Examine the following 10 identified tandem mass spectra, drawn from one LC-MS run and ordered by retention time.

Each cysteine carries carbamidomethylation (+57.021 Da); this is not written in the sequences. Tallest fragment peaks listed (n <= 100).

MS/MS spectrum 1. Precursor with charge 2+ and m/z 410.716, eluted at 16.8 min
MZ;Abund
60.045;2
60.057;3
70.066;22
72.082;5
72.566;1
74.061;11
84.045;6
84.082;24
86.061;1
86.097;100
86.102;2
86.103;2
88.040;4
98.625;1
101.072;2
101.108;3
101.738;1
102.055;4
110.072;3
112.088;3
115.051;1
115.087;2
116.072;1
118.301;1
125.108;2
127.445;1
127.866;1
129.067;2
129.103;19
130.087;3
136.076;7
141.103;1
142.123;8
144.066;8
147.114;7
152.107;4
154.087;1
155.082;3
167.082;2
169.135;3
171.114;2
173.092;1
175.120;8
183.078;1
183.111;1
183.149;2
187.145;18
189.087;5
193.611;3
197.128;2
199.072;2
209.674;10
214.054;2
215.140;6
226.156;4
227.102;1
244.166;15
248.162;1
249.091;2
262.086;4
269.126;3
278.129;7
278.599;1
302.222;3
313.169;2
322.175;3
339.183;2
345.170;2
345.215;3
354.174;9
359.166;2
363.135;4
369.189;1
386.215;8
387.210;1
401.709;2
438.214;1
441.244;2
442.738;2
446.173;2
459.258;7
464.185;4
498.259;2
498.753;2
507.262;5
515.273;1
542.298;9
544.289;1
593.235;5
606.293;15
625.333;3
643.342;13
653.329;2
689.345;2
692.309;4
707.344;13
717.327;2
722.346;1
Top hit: LTM[Oxidation]NTPK [very high, 99%]
Calculated monoisotopic mass: 819.4160 Da
Residues whose order the peaks leave open: none
Matched peaks: 70.066 -> Imm-P; 74.061 -> Imm-T; 84.082 -> Imm-K-NH3; 86.097 -> Imm-L/I; 101.108 -> Imm-K; 129.103 -> y1-H2O; 130.087 -> y1-NH3; 147.114 -> y1; 187.145 -> a2; 197.128 -> b2-H2O; 215.140 -> b2; 226.156 -> y2-H2O; 244.166 -> y2; 249.091 -> internal TM[Oxidation]; 262.086 -> internal M[Oxidation]N; 322.175 -> y6-CH4SO^2; 345.170 -> y6-H2O^2; 345.215 -> y3; 354.174 -> y6^2; 363.135 -> internal TM[Oxidation]N; 401.709 -> precursor-H2O^2; 441.244 -> y4-H2O; 459.258 -> y4; 464.185 -> internal TM[Oxidation]NT; 542.298 -> y5-CH4SO; 606.293 -> y5; 643.342 -> y6-CH4SO; 707.344 -> y6

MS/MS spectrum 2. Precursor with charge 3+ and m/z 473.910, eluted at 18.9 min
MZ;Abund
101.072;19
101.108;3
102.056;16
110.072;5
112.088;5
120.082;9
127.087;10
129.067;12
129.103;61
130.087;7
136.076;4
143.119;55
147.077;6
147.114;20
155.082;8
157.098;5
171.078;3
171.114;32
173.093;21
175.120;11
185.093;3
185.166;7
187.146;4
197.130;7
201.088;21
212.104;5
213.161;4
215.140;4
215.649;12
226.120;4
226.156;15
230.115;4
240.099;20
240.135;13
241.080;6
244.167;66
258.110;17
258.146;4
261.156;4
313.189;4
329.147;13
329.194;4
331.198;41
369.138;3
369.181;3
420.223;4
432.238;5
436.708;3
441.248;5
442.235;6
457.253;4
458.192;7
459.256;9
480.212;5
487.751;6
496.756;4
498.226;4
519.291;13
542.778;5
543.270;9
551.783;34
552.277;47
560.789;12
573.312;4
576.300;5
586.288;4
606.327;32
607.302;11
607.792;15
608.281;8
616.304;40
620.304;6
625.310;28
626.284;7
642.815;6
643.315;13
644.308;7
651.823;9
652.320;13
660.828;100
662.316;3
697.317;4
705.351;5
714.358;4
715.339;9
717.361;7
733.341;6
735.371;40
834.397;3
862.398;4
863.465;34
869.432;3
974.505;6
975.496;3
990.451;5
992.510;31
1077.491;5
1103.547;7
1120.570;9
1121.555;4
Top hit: VAEQEKEFQSPK [very high, 99%]
Calculated monoisotopic mass: 1418.7042 Da
Residues whose order the peaks leave open: none
Matched peaks: 101.072 -> Imm-Q; 101.108 -> Imm-K; 102.056 -> Imm-E; 120.082 -> Imm-F; 129.103 -> y1-H2O; 130.087 -> y1-NH3; 143.119 -> a2; 147.114 -> y1; 157.098 -> y3-H2O^2; 171.114 -> b2; 173.093 -> internal AE-CO; 185.093 -> internal SP; 201.088 -> internal AE; 226.156 -> y2-H2O; 230.115 -> internal EQ-CO; 240.099 -> internal EQ-H2O; 240.135 -> internal EK-H2O; 244.167 -> y2; 258.110 -> internal EQ; 258.146 -> internal EK; 313.189 -> y3-H2O; 329.147 -> internal AEQ; 331.198 -> y3; 432.238 -> y7^2; 441.248 -> y4-H2O; 442.235 -> y4-NH3; 458.192 -> internal AEQE; 459.256 -> y4; 487.751 -> y8-H2O^2; 496.756 -> y8^2; 551.783 -> y9-H2O^2; 552.277 -> y9-NH3^2; 560.789 -> y9^2; 606.327 -> y5; 616.304 -> y10-H2O^2; 625.310 -> y10^2; 651.823 -> y11-H2O^2; 652.320 -> y11-NH3^2; 660.828 -> y11^2; 717.361 -> y6-H2O; 735.371 -> y6; 863.465 -> y7; 974.505 -> y8-H2O; 992.510 -> y8; 1103.547 -> y9-NH3; 1120.570 -> y9

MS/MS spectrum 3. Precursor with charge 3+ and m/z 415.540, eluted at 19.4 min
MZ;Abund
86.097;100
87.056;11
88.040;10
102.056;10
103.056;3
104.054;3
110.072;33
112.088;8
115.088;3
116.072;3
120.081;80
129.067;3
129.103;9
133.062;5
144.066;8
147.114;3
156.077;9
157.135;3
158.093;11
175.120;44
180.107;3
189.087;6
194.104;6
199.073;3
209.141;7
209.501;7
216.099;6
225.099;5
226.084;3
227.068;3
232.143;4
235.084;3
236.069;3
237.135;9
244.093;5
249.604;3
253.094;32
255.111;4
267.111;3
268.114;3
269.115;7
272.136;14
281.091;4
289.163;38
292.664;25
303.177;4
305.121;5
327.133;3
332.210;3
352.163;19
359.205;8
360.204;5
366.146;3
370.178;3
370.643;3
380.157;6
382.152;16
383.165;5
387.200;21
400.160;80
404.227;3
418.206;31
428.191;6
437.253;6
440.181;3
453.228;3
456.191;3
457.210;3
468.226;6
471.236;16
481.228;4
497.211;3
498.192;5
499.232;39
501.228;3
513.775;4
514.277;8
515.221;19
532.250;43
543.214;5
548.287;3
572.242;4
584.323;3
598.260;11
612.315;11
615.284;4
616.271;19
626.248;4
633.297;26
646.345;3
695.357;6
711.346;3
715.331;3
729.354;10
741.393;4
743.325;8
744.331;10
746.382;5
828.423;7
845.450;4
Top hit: FDHVITNENR [very high, 99%]
Calculated monoisotopic mass: 1243.5945 Da
Residues whose order the peaks leave open: F1-H3
Matched peaks: 86.097 -> Imm-L/I; 87.056 -> Imm-N; 88.040 -> Imm-D; 102.056 -> Imm-E; 110.072 -> Imm-H; 112.088 -> Imm-R-NH3; 120.081 -> Imm-F; 158.093 -> y1-NH3; 175.120 -> y1; 209.141 -> internal HV-CO; 216.099 -> internal TN; 225.099 -> internal DH-CO; 226.084 -> internal NE-H2O; 237.135 -> internal HV; 244.093 -> internal NE; 253.094 -> internal DH; 272.136 -> y2-NH3; 289.163 -> y2; 352.163 -> internal DHV; 382.152 -> b3-H2O; 400.160 -> b3; 418.206 -> y3; 471.236 -> a4; 499.232 -> b4; 515.221 -> y4-NH3; 532.250 -> y4; 584.323 -> a5; 612.315 -> b5; 615.284 -> y5-H2O; 616.271 -> y5-NH3; 633.297 -> y5; 695.357 -> b6-H2O; 729.354 -> y6-NH3; 746.382 -> y6; 828.423 -> y7-NH3; 845.450 -> y7

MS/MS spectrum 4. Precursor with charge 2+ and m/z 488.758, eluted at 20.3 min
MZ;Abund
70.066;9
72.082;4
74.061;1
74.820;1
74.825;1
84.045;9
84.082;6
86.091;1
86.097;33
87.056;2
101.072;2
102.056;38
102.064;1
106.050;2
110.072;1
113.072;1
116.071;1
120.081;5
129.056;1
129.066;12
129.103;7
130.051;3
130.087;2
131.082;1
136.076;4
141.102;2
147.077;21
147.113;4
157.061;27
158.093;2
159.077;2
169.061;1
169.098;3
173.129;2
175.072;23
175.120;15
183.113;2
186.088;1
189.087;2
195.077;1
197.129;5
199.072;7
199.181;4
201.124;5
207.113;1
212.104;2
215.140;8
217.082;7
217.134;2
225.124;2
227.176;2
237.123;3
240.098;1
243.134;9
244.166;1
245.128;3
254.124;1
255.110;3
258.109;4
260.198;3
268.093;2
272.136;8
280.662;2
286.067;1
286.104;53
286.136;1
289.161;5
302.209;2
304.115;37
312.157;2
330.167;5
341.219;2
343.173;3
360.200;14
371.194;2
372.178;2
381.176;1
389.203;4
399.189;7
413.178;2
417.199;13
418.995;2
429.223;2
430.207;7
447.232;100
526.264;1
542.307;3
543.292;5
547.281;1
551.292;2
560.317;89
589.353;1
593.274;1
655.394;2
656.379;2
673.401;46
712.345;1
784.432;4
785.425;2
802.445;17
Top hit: SSELISANR [very high, 99%]
Calculated monoisotopic mass: 975.4985 Da
Residues whose order the peaks leave open: none
Matched peaks: 84.045 -> Imm-E-H2O; 86.097 -> Imm-L/I; 87.056 -> Imm-N; 102.056 -> Imm-E; 131.082 -> internal SA-CO; 147.077 -> a2; 157.061 -> b2-H2O; 158.093 -> y1-NH3; 159.077 -> internal SA; 173.129 -> internal IS-CO; 175.072 -> b2; 175.120 -> y1; 183.113 -> internal IS-H2O; 186.088 -> internal AN; 189.087 -> internal SE-CO; 199.072 -> internal SE-H2O; 199.181 -> internal LI-CO; 201.124 -> internal IS; 215.140 -> internal EL-CO; 217.082 -> internal SE; 225.124 -> internal EL-H2O; 227.176 -> internal LI; 243.134 -> internal EL; 272.136 -> y2-NH3; 280.662 -> y5^2; 286.104 -> b3-H2O; 289.161 -> y2; 304.115 -> b3; 312.157 -> internal SEL-H2O; 330.167 -> internal SEL; 343.173 -> y3-NH3; 360.200 -> y3; 389.203 -> a4; 399.189 -> b4-H2O; 417.199 -> b4; 429.223 -> y4-H2O; 430.207 -> y4-NH3; 447.232 -> y4; 542.307 -> y5-H2O; 543.292 -> y5-NH3; 560.317 -> y5; 655.394 -> y6-H2O; 656.379 -> y6-NH3; 673.401 -> y6; 784.432 -> y7-H2O; 785.425 -> y7-NH3; 802.445 -> y7

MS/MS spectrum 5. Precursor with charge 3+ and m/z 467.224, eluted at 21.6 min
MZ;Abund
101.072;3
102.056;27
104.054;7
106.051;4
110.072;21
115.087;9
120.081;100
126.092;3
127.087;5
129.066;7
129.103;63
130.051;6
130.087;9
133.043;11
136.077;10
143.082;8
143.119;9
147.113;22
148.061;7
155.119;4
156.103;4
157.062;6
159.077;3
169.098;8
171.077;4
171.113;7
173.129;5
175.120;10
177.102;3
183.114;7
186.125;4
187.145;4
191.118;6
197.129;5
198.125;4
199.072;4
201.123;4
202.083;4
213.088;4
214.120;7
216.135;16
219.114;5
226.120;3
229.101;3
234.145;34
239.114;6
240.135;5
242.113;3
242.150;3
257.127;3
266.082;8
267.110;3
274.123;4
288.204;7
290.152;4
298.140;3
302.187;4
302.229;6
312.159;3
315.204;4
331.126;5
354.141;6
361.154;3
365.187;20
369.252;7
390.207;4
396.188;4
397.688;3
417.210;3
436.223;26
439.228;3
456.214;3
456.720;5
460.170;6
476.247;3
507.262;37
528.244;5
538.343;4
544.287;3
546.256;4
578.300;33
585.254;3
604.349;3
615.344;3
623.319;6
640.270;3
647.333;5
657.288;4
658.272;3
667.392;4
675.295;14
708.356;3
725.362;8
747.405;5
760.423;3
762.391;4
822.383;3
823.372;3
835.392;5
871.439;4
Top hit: SKNSEEFAAAMSK [very high, 99%]
Calculated monoisotopic mass: 1398.6449 Da
Residues whose order the peaks leave open: S1-K2, N3-S4
Matched peaks: 102.056 -> Imm-E; 104.054 -> Imm-M; 115.087 -> internal AA-CO; 120.081 -> Imm-F; 129.103 -> y1-H2O; 130.087 -> y1-NH3; 143.082 -> internal AA; 147.113 -> y1; 191.118 -> internal FA-CO; 198.125 -> b2-H2O; 202.083 -> internal NS; 214.120 -> internal AAA; 216.135 -> b2; 219.114 -> internal FA; 234.145 -> y2; 274.123 -> internal AAM; 290.152 -> internal FAA; 302.187 -> a3; 331.126 -> internal NSE; 361.154 -> internal AAMS; 365.187 -> y3; 417.210 -> b4; 436.223 -> y4; 460.170 -> internal NSEE; 507.262 -> y5; 528.244 -> b5-H2O; 546.256 -> b5; 578.300 -> y6; 657.288 -> b6-H2O; 658.272 -> b6-NH3; 675.295 -> b6; 725.362 -> y7

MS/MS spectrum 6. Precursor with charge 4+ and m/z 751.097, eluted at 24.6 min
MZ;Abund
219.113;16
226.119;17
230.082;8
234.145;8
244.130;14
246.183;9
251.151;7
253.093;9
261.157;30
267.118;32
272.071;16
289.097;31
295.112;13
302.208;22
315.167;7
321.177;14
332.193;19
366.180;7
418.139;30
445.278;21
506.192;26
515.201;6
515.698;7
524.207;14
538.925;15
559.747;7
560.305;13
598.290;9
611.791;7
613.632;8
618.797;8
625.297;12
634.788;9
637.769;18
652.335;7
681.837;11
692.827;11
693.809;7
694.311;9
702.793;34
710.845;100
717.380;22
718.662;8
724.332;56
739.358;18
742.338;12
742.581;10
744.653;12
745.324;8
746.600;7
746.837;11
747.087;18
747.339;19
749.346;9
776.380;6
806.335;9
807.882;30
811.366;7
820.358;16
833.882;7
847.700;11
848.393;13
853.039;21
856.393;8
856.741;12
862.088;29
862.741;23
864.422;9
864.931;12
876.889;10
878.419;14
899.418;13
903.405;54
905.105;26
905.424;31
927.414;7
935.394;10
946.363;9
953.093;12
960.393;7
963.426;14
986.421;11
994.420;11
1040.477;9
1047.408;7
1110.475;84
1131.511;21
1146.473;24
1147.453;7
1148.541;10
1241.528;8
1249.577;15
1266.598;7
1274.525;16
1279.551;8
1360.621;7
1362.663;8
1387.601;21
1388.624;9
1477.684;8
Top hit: CQEPCRDTVQIHDITGKDCQDIANK [very high, 99%]
Calculated monoisotopic mass: 3000.3488 Da
Residues whose order the peaks leave open: C1-Q2, R6-D7, G16-K17, C19-Q20, N24-K25
Matched peaks: 244.130 -> y2-NH3; 251.151 -> internal IH; 253.093 -> internal HD; 261.157 -> y2; 272.071 -> b2-NH3; 289.097 -> b2; 315.167 -> y3-NH3; 332.193 -> y3; 366.180 -> internal IHD; 418.139 -> b3; 445.278 -> y4; 515.201 -> b4; 515.698 -> b8-NH3^2; 524.207 -> b8^2; 538.925 -> y14^3; 560.305 -> y5; 625.297 -> y11^2; 637.769 -> b10^2; 652.335 -> y17^3; 681.837 -> y12^2; 694.311 -> b11^2; 718.662 -> b18^3; 739.358 -> y13^2; 746.600 -> precursor-H2O^4; 746.837 -> precursor-NH3^4; 747.087 -> precursor-NH3^4 13C; 747.339 -> precursor-NH3^4 13C2; 776.380 -> y20^3; 807.882 -> y14^2; 820.358 -> b13^2; 848.393 -> y7; 853.039 -> b21^3; 862.088 -> y22^3; 864.422 -> y15^2; 864.931 -> y15^2 13C; 876.889 -> b14^2; 905.105 -> y23^3; 927.414 -> b15^2; 946.363 -> b7; 963.426 -> y8; 1047.408 -> b8; 1131.511 -> y10-NH3; 1146.473 -> b9; 1148.541 -> y10; 1249.577 -> y11; 1274.525 -> b10; 1362.663 -> y12; 1387.601 -> b11; 1477.684 -> y13

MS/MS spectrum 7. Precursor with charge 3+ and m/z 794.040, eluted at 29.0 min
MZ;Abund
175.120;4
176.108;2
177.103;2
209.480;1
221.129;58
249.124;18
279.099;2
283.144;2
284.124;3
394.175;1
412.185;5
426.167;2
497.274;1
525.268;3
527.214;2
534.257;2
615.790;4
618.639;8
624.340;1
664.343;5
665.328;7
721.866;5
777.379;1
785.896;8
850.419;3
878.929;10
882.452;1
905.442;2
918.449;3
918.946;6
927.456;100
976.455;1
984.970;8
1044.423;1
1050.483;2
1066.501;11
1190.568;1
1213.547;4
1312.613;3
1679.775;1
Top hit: TFYDPGEQIVYSCRPGYTAR [very high, 99%]
Calculated monoisotopic mass: 2379.0954 Da
Residues whose order the peaks leave open: T1-F2, S12-R14, P15-A19
Matched peaks: 175.120 -> y1; 221.129 -> a2; 249.124 -> b2; 279.099 -> internal YD; 284.124 -> internal PGE; 394.175 -> b3-H2O; 412.185 -> b3; 426.167 -> internal FYD; 525.268 -> internal PGEQI; 527.214 -> b4; 534.257 -> y9^2; 615.790 -> y10^2; 624.340 -> internal PGEQIV; 664.343 -> y6; 665.328 -> y11^2; 721.866 -> y12^2; 777.379 -> y13-NH3^2; 785.896 -> y13^2; 850.419 -> y14^2; 878.929 -> y15^2; 918.449 -> y16-H2O^2; 918.946 -> y16-NH3^2; 927.456 -> y16^2; 976.455 -> y17-NH3^2; 984.970 -> y17^2; 1050.483 -> y9-NH3; 1066.501 -> y18^2; 1213.547 -> y10-NH3; 1312.613 -> y11-NH3

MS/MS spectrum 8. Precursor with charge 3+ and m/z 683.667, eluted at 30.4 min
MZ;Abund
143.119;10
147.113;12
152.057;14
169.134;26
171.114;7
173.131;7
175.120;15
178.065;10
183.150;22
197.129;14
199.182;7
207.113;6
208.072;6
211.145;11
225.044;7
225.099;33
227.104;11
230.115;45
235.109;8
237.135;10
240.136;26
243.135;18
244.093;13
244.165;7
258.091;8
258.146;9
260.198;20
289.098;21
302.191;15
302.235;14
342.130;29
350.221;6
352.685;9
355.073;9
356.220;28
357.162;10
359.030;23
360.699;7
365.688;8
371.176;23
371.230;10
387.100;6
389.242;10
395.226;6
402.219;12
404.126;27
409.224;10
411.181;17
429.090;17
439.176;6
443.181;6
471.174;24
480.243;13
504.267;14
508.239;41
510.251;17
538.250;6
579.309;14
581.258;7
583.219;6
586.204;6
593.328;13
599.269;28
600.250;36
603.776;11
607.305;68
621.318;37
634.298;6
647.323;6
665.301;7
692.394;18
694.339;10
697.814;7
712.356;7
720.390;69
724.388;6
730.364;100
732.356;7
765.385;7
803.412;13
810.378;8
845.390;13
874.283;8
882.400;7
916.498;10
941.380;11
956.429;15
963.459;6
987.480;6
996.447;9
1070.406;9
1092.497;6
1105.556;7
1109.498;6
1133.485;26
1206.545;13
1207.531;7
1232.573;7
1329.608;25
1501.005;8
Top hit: LPCLHVPVCQDPEDEKL [very high, 99%]
Calculated monoisotopic mass: 2047.9707 Da
Residues whose order the peaks leave open: L1-P2, L4-H5, C9-Q10, P12-E13, K16-L17
Matched peaks: 183.150 -> a2; 211.145 -> b2; 260.198 -> y2; 342.130 -> internal DPE; 350.221 -> internal LHV; 357.162 -> internal PVC; 360.699 -> b6^2; 365.688 -> y6^2; 371.176 -> b3; 371.230 -> y3-H2O; 389.242 -> y3; 404.126 -> internal CQD; 409.224 -> b7^2; 411.181 -> internal CLH; 471.174 -> internal PEDE; 504.267 -> y4; 508.239 -> internal PCLH; 510.251 -> internal CLHV; 593.328 -> a5; 599.269 -> internal PEDEK; 600.250 -> internal PVCQD; 607.305 -> internal PCLHV; 621.318 -> b5; 665.301 -> y11^2; 692.394 -> a6; 712.356 -> y6-H2O; 720.390 -> b6; 730.364 -> y6; 845.390 -> y7; 956.429 -> y8-NH3; 1133.485 -> y9; 1329.608 -> y11

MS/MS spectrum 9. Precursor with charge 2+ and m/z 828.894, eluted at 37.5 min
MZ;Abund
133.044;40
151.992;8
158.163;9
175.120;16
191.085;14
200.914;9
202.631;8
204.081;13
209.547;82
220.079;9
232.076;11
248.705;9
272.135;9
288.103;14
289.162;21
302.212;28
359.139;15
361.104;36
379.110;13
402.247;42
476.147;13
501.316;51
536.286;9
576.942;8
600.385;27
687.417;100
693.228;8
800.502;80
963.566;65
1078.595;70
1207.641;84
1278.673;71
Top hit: MSCAEDYLSVVLNR [very high, 99%]
Calculated monoisotopic mass: 1655.7647 Da
Residues whose order the peaks leave open: M1-C3
Matched peaks: 133.044 -> Imm-C(cam); 175.120 -> y1; 191.085 -> a2; 204.081 -> internal CA-CO; 232.076 -> internal CA; 272.135 -> y2-NH3; 289.162 -> y2; 361.104 -> b3-H2O; 379.110 -> b3; 402.247 -> y3; 476.147 -> internal CAED; 501.316 -> y4; 600.385 -> y5; 687.417 -> y6; 800.502 -> y7; 963.566 -> y8; 1078.595 -> y9; 1207.641 -> y10; 1278.673 -> y11

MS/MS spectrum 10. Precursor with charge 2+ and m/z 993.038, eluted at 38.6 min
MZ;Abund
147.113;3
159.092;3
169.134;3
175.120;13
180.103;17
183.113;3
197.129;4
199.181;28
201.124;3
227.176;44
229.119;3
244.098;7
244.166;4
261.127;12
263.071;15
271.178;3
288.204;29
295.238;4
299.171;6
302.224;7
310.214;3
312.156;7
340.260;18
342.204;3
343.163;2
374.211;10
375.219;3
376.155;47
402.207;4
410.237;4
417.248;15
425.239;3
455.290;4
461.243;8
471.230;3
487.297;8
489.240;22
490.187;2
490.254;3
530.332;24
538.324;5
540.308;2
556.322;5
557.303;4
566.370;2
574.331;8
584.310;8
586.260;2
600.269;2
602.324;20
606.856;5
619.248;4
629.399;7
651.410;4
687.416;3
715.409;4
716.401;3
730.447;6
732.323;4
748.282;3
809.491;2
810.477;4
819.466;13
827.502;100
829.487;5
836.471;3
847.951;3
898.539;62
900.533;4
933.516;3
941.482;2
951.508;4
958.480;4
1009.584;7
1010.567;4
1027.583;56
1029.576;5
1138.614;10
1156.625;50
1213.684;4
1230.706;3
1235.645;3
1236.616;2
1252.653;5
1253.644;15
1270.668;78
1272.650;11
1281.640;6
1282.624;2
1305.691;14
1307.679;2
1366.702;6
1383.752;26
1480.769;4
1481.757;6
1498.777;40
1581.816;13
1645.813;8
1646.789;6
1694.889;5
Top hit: ILLM[Oxidation]DLNEEAPTVLELR [very high, 99%]
Calculated monoisotopic mass: 1984.0551 Da
Residues whose order the peaks leave open: none
Matched peaks: 175.120 -> y1; 183.113 -> internal TV-H2O; 199.181 -> a2; 201.124 -> internal TV; 227.176 -> b2; 229.119 -> internal DL; 261.127 -> internal LM[Oxidation]; 263.071 -> internal M[Oxidation]D; 271.178 -> y2-NH3; 288.204 -> y2; 340.260 -> b3; 342.204 -> internal VLE; 343.163 -> internal DLN; 374.211 -> internal LLM[Oxidation]; 376.155 -> internal LM[Oxidation]D; 417.248 -> y3; 455.290 -> internal VLEL; 487.297 -> b4; 489.240 -> internal LLM[Oxidation]D; 530.332 -> y4; 538.324 -> b5-CH4SO; 540.308 -> internal PTVLE; 574.331 -> a5; 584.310 -> b5-H2O; 602.324 -> b5; 629.399 -> y5; 651.410 -> b6-CH4SO; 687.416 -> a6; 715.409 -> b6; 730.447 -> y6; 809.491 -> y7-H2O; 810.477 -> y7-NH3; 827.502 -> y7; 898.539 -> y8; 1027.583 -> y9; 1138.614 -> y10-H2O; 1156.625 -> y10; 1252.653 -> y11-H2O; 1253.644 -> y11-NH3; 1270.668 -> y11; 1383.752 -> y12; 1480.769 -> y13-H2O; 1481.757 -> y13-NH3; 1498.777 -> y13; 1581.816 -> y14-CH4SO; 1645.813 -> y14

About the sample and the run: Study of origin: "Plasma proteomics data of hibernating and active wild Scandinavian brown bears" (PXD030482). Organism of origin: Ursus arctos arctos. Plasma proteomics of wild subadult Scandinavian brown bears sampled during hibernation (winter) and in the active state (summer). Paired winter and summer samples from the same bears allow identification of proteins linked to hibernation physiology. Conditions of this sample: material: blood plasma (EDTA); extract: 50K MWCO filter permeate. The protease here was trypsin. Acquisition: HCD on Q Exactive HF.